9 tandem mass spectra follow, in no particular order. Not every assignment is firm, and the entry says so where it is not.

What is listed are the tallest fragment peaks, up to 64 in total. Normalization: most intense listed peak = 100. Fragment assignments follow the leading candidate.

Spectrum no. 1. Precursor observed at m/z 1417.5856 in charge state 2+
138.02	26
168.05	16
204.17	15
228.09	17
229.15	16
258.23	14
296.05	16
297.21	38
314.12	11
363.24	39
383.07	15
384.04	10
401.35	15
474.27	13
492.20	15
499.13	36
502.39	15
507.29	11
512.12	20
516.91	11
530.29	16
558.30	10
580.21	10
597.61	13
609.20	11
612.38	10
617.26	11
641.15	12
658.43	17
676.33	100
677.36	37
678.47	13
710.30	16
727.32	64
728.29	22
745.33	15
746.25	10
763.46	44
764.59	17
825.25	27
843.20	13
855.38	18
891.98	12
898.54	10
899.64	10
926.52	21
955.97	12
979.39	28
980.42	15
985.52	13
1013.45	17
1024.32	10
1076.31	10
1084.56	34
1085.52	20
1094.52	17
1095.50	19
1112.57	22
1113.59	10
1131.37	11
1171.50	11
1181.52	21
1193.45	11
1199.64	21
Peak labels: nothing assigned
Best hit: not identified

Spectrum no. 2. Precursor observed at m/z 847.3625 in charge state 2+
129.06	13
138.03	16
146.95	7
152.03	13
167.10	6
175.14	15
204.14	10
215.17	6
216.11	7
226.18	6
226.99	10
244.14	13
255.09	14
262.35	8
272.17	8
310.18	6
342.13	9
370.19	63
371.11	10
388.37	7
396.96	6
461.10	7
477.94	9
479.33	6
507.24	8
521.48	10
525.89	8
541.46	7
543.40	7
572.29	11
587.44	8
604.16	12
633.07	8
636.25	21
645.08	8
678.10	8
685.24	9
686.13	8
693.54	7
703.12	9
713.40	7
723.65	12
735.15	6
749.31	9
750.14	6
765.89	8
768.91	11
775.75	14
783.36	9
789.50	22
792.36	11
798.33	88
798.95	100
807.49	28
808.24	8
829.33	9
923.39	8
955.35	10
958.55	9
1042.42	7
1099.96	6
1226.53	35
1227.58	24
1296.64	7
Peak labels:
- y1, 175.14
- y2, 272.17
- y6, 604.16
- y8, 792.36
- y9, 955.35
- y10, 1042.42
- y12, 1226.53
- b2, 244.14
- y2-NH3, 255.09
- y3-NH3, 342.13
- b2-H2O, 226.18
- b2-NH3, 226.99
- b4-H3PO4, 370.19
- a2, 216.11
- precursor-H3PO4^2, 798.33
- b4-H3PO4 M+1, 371.11
- y12 M+1, 1227.58
Best hit: SRGS[+79.9663]PSSYTSASSSPR (outside chance, 35%) / SRGSPSS[+79.9663]YTSASSSPR (outside chance, 25%) / SRGSPS[+79.9663]SYTSASSSPR (outside chance, 15%) / SRGSPSSYTS[+79.9663]ASSSPR (outside chance, 10%)
Same sequence; the site is what is uncertain.

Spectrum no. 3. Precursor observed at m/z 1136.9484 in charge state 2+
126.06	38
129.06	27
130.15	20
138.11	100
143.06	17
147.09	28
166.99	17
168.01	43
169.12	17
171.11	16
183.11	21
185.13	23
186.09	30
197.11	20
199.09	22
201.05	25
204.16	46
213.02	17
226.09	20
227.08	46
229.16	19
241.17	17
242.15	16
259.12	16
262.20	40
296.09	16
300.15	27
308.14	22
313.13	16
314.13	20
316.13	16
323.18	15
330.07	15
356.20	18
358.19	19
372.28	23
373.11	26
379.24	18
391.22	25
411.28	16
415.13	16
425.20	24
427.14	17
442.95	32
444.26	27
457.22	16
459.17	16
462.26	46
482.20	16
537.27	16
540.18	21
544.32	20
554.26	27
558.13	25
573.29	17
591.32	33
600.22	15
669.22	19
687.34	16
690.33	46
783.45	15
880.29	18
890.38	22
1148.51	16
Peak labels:
- y1, 147.09
- y2, 262.20
- y3, 391.22
- y4, 462.26
- y5, 591.32
- y6, 690.33
- y8, 890.38
- y10, 1148.51
- b2, 129.06
- b3, 242.15
- y4-H2O, 444.26
- y5-H2O, 573.29
Best hit: AGLEDS[+79.9663]EEDVEEAEVEAEDK (secure, 99%)
Theoretical neutral mass: 2271.8792 Da | Residues whose order the peaks leave open: A1-G2, E4-V10, A13-E14

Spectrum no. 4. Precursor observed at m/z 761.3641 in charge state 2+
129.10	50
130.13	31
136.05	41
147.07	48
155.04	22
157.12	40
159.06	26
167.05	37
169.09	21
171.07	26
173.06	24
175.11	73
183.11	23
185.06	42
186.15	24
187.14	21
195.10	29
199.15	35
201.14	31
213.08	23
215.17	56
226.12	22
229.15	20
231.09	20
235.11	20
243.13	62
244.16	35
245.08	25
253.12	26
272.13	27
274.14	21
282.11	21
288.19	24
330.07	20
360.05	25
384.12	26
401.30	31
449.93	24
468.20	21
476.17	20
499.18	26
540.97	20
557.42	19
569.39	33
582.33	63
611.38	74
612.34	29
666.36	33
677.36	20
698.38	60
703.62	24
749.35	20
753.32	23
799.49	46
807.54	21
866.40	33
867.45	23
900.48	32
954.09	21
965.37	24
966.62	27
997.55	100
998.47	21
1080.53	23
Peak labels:
- y1, 175.11
- y3, 401.30
- y5, 611.38
- y6, 698.38
- y7, 799.49
- y8, 900.48
- y9, 997.55
- b2, 243.13
- y1-H2O, 157.12
- y10-H3PO4, 1080.53
- y10-H3PO4^2, 540.97
- a2, 215.17
- y5 M+1, 612.34
- y9 M+1, 998.47
Best hit: LETT[+79.9663]PTTSPLPER (probable, 90%) / LET[+79.9663]TPTTSPLPER (outside chance, 10%)
Same sequence; the site is what is uncertain.
Theoretical neutral mass: 1520.7124 Da | Residues whose order the peaks leave open: L1-E2, T3-T4, P9-L10, P11-E12

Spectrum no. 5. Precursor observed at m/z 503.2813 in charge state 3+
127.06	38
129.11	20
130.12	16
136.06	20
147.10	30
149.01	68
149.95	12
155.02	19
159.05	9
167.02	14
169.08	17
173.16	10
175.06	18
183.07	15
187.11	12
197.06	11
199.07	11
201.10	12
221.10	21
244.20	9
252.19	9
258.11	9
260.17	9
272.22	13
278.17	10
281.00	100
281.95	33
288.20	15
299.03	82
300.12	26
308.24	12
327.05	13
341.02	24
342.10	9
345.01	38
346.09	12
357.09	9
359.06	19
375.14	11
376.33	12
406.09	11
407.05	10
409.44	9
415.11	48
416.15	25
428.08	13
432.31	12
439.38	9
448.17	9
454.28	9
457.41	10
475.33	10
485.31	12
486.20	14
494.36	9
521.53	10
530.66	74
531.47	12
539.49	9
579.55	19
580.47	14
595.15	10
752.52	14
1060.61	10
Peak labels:
- y1, 147.10
- y3, 345.01
- y3^2, 173.16
- y9, 1060.61
- y9^2, 530.66
- y10^2, 579.55
- b2, 155.02
- b3, 252.19
- b5, 448.17
- y1-H2O, 129.11
- y4-H3PO4, 428.08
- a2, 127.06
Best hit: GPPVPPLPKVT[+79.9663]PTK (secure, 98%)
Theoretical neutral mass: 1506.8211 Da | Residues whose order the peaks leave open: G1-P2, P6-T11, P12-T13

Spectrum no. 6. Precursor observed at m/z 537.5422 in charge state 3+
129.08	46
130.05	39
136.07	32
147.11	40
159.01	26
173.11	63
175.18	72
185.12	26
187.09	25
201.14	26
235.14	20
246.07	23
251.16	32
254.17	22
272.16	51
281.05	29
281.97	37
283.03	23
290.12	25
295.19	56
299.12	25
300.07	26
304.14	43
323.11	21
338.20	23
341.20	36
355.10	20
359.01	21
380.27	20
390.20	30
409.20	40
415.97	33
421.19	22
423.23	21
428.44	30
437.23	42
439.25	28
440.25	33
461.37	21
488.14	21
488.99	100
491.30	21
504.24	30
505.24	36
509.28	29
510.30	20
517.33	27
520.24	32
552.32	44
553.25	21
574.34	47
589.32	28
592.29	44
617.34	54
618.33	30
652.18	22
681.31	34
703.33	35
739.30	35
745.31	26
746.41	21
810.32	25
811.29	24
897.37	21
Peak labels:
- y1, 175.18
- y2, 290.12
- y3, 437.23
- y4, 552.32
- y5, 681.31
- y5^2, 341.20
- y6, 810.32
- b2, 304.14
- y7-H2O^2, 461.37
- b3-H3PO4^2, 187.09
- b5-H3PO4, 517.33
- b6-H3PO4, 574.34
- b7-H3PO4, 703.33
- a1, 129.08
- precursor-H3PO4^3, 505.24
- y4 M+1, 553.25
Best hit: RFS[+79.9663]SGGEEEDFDR (favoured, 80%) / RFSS[+79.9663]GGEEEDFDR (outside chance, 20%)
Same sequence; the site is what is uncertain.

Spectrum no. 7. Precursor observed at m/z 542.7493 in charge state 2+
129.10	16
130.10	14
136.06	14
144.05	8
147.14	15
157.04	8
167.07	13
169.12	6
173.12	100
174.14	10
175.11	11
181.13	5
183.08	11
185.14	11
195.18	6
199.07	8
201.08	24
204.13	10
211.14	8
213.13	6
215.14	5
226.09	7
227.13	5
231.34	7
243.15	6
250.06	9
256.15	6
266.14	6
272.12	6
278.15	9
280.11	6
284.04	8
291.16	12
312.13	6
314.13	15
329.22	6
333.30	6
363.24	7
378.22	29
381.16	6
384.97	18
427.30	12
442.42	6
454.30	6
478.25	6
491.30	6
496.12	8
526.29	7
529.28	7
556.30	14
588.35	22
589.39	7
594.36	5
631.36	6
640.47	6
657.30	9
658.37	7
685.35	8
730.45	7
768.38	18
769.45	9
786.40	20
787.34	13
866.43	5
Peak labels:
- y1, 147.14
- y2, 204.13
- y3, 291.16
- y4, 378.22
- y5, 491.30
- y6, 588.35
- b2, 201.08
- b5, 594.36
- y1-H2O, 129.10
- y7-H3PO4, 657.30
- y7-H3PO4^2, 329.22
- y8-H3PO4, 786.40
- y8-H2O, 866.43
- b2-H2O, 183.08
- b3-H2O, 312.13
- a2, 173.12
- y6 M+1, 589.39
- y8-H3PO4 M+1, 787.34
Best hit: SLES[+79.9663]PLSSGK (secure, 99%)
Theoretical neutral mass: 1083.4849 Da | Residues whose order the peaks leave open: S1-L2, E3-S4

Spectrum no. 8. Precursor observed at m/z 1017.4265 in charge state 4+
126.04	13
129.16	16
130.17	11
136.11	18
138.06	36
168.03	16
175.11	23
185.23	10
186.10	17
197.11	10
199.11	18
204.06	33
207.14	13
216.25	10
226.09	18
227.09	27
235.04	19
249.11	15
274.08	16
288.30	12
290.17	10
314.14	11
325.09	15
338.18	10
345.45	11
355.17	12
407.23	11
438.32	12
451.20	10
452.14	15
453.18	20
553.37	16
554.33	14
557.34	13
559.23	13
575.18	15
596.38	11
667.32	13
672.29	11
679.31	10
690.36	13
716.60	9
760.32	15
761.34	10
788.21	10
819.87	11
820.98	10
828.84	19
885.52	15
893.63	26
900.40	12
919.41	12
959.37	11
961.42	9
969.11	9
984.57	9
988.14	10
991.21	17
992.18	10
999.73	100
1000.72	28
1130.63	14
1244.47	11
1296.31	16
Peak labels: nothing assigned
Best hit: unknown

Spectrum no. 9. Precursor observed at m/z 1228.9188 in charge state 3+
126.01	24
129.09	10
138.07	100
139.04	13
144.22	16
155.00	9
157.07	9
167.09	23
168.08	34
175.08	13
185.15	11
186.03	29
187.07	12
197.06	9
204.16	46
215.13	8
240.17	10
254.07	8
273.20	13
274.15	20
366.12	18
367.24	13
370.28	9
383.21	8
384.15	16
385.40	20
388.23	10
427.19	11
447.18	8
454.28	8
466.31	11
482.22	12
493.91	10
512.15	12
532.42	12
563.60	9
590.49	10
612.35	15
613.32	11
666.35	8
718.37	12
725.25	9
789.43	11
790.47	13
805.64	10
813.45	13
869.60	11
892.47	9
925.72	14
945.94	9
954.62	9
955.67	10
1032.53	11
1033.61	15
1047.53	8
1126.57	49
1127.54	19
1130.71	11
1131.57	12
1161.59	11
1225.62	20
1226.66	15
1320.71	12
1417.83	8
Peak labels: nothing assigned
Best hit: unassigned

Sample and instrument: The sample was prepared from Mus musculus. Recorded on Orbitrap Fusion Lumos. MS2 resolution: low (0.5 m/z tolerance).